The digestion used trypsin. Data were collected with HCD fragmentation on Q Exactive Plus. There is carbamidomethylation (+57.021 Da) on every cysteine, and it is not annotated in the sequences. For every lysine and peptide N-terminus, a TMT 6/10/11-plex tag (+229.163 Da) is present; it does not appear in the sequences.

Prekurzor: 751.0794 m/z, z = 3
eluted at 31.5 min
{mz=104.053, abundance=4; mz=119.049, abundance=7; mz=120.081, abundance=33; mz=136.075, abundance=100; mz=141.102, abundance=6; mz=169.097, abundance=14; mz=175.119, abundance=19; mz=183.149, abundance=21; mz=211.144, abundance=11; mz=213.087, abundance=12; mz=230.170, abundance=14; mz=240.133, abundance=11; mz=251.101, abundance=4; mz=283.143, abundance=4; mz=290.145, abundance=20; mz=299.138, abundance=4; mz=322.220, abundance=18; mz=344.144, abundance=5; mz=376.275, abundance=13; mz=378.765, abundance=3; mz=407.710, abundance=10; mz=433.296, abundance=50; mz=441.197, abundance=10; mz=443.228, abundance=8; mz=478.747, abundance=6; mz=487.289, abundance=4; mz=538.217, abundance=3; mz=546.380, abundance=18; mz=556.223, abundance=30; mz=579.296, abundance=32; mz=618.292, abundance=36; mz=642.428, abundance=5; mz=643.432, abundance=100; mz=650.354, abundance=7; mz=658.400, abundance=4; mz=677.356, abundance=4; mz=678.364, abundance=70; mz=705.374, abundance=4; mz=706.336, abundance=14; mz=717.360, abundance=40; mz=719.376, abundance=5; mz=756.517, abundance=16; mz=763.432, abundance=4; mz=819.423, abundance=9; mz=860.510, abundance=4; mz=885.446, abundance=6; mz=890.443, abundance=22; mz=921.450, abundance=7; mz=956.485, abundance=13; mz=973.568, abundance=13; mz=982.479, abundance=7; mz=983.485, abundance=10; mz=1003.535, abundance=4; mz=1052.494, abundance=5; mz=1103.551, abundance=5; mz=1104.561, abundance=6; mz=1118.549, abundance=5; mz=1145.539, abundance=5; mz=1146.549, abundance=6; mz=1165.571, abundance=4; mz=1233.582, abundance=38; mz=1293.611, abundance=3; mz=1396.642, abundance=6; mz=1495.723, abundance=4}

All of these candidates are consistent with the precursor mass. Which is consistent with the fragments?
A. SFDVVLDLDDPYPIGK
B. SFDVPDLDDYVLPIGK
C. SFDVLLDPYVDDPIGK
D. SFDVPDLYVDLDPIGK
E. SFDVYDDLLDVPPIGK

B - SFDVPDLDDYVLPIGK. b and y ions matched: 7 for A, 15 for B, 7 for C, 9 for D and 7 for E.

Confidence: near certain
Ion assignments:
imm. F	120.081
imm. Y	136.075
int LP-28	183.149
int LP	211.144
int PD	213.087
tag ion	230.170
y4^2	322.220
int DLD	344.144
y1	376.275
y5^2	378.765
y2	433.296
int PDLD	441.197
y3	546.380
int PDLDD	556.223
b3	579.296
y4	643.432
b4	678.364
y5	756.517
b6	890.443
b7	1003.535
b8	1118.549
b9	1233.582
b10	1396.642
b11	1495.723
Apparently also in the isolation window: DSADVPAAFYYLSTLDDR/3 at m/z 750.04, with y1 175.119, y2 290.145, b4 618.292, y6 706.336, b5 717.360, y7 819.423, b7 885.446, b8 956.485, y8 982.479, b9 1103.551, y9 1145.539